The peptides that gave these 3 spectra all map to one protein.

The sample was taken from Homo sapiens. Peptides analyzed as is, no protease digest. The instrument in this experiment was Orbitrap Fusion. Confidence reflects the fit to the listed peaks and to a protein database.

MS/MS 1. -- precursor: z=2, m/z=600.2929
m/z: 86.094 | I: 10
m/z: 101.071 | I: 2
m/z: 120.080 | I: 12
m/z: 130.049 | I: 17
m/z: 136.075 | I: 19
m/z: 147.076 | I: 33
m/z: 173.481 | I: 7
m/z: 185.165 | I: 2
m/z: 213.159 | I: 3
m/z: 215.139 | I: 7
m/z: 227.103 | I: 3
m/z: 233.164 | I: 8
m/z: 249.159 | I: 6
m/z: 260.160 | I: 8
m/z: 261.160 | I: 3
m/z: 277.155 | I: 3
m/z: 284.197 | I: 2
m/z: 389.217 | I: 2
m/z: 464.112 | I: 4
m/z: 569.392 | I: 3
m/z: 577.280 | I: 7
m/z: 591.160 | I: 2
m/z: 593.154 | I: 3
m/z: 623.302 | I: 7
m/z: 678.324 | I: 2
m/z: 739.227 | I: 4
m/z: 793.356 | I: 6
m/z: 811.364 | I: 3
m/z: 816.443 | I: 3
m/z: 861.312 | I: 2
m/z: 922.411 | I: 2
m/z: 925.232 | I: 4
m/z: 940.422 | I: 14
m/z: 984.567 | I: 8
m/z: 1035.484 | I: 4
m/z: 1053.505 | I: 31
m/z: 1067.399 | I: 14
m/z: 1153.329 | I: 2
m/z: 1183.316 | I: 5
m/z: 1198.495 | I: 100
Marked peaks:
m/z 147.076: y1
m/z 260.160: y2
m/z 623.302: y5
m/z 811.364: y7
m/z 261.160: b2
m/z 389.217: b3
m/z 577.280: b5
m/z 678.324: b6
m/z 793.356: b7
m/z 940.422: b8
m/z 1053.505: b9
m/z 130.049: y1-NH3
m/z 922.411: b8-H2O
m/z 233.164: a2
m/z 86.094: L/I immonium
m/z 101.071: Q immonium
m/z 120.080: F immonium
Hits:
- FLQGMTDFLQ (99%)

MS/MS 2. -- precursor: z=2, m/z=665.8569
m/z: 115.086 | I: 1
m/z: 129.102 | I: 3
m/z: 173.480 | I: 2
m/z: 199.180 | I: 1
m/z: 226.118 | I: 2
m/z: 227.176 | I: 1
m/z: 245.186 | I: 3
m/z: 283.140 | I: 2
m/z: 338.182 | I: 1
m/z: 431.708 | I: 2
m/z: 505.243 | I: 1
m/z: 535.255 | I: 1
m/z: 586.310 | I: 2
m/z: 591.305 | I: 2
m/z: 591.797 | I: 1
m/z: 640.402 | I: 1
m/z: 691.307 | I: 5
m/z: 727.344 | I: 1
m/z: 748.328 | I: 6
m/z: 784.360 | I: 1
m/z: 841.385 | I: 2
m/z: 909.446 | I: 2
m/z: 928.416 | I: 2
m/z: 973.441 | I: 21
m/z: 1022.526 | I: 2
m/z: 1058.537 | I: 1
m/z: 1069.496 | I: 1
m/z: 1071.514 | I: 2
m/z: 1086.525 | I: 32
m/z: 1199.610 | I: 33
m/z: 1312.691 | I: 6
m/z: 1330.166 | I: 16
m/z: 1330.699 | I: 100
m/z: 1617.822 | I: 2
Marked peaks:
m/z 245.186: y2
m/z 640.402: y6
m/z 505.243: b4
m/z 691.307: b6
m/z 748.328: b7
m/z 973.441: b9
m/z 1086.525: b10
m/z 1199.610: b11
m/z 227.176: y2-H2O
m/z 909.446: b9-CH4SO
m/z 1022.526: b10-CH4SO
m/z 1069.496: b10-NH3
m/z 535.255: b10-NH3(2+)
m/z 591.305: b11-H2O(2+)
m/z 591.797: b11-NH3(2+)
m/z 1330.699: prec
m/z 226.118: int. PQ
m/z 283.140: int. GPQ
Hits:
- KTM(ox)QGEGPQLLL (99%)

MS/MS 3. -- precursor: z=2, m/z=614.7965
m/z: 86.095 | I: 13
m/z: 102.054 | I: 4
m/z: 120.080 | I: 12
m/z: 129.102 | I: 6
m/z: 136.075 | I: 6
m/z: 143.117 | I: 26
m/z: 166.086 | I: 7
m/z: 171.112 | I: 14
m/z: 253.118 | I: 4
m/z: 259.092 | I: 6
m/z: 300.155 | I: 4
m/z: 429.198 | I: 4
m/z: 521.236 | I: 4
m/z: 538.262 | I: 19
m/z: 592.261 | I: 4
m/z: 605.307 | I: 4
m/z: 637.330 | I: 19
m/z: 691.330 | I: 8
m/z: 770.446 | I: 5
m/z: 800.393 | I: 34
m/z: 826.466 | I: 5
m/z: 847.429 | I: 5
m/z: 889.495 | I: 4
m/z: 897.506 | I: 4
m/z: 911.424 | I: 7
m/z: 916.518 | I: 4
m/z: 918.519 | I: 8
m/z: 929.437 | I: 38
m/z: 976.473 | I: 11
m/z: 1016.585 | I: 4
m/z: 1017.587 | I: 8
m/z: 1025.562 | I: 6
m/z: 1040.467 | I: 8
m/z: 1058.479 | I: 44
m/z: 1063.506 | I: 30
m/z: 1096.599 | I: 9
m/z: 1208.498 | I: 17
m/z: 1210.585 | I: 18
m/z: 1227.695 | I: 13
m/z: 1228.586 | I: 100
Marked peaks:
m/z 166.086: y1
m/z 253.118: y2
m/z 538.262: y4
m/z 637.330: y5
m/z 800.393: y6
m/z 929.437: y7
m/z 1058.479: y8
m/z 171.112: b2
m/z 300.155: b3
m/z 429.198: b4
m/z 592.261: b5
m/z 691.330: b6
m/z 847.429: b7
m/z 976.473: b8
m/z 1063.506: b9
m/z 521.236: y4-NH3
m/z 911.424: y7-H2O
m/z 1040.467: y8-H2O
m/z 143.117: a2
m/z 1228.586: prec
m/z 259.092: int. EE
m/z 86.095: L/I immonium
m/z 102.054: E immonium
m/z 120.080: F immonium
m/z 136.075: Y immonium
Hits:
- GLEEYVRESF (99%)
Probably mixed in: GLVDEKALAQAL (2+), giving b8 826.466, b9 897.506, b10 1025.562, b11 1096.599

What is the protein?
Large proline-rich protein BAG6 (BAG6, P46379).

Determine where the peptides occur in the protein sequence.
FLQGMTDFLQ (642-651), GLEEYVRESF (814-823), KTMQGEGPQLLL (1052-1063).

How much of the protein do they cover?
3% of the protein: 32 of 1132 residues.